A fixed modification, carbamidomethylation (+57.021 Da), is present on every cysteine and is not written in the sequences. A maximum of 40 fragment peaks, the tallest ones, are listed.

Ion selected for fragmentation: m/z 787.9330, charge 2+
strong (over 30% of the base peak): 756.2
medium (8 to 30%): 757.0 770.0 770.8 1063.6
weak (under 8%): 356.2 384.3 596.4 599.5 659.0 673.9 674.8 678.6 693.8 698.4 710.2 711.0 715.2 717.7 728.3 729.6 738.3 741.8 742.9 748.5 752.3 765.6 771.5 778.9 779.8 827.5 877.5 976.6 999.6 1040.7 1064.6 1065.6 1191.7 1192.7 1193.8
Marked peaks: none made
Candidates: none found

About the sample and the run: The protein sample was treated with trypsin for digestion. Precursors were fragmented using CID; instrument: LTQ Orbitrap Elite. MS2 resolution: low (0.5 m/z tolerance).